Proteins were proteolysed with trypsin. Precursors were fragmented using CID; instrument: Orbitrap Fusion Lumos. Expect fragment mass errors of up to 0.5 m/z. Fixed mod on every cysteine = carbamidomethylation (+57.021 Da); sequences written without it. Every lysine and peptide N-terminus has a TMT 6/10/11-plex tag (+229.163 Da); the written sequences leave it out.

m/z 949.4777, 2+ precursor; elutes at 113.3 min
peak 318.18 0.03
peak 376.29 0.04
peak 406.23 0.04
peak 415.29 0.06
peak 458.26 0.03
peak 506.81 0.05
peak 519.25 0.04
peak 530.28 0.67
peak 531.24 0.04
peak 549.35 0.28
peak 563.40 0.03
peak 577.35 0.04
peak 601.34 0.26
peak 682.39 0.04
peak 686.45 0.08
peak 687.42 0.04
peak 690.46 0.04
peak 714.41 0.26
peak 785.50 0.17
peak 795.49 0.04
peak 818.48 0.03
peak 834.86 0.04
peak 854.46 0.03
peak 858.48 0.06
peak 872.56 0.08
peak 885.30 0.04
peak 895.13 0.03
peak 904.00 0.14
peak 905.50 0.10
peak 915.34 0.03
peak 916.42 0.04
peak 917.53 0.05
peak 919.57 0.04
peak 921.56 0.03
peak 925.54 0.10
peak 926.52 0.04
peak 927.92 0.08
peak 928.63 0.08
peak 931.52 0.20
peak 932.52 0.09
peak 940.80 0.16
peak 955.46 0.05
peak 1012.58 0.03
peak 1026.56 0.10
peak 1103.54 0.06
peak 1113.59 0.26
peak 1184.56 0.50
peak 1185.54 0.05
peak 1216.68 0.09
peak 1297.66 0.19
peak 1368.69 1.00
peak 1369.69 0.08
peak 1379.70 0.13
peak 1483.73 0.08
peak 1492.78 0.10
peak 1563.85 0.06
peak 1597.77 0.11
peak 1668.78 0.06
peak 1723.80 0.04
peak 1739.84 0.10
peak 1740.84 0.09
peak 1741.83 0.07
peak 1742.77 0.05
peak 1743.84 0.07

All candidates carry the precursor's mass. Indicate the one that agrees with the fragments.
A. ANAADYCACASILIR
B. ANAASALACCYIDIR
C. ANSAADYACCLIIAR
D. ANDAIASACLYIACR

ANDAIASACLYIACR, choice D. Matches (b and y ions) = 7 for A, 4 for B, 5 for C and 24 for D.

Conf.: confident, 99%
Annotated peaks: 318.18 is y2-NH3; 406.23 is y3; 415.29 is b2; 519.25 is y4; 530.28 is b3; 531.24 is b3 iso1; 601.34 is b4; 682.39 is y5; 686.45 is a5; 714.41 is b5; 785.50 is b6; 795.49 is y6; 854.46 is b7-H2O; 872.56 is b7; 925.54 is b8-H2O; 940.80 is prec-H2O++; 955.46 is y7; 1026.56 is y8; 1103.54 is b9; 1113.59 is y9; 1184.56 is y10; 1185.54 is y10 iso1; 1216.68 is b10; 1297.66 is y11; 1368.69 is y12; 1369.69 is y12 iso1; 1379.70 is b11; 1483.73 is y13; 1492.78 is b12; 1563.85 is b13; 1597.77 is y14; 1723.80 is b14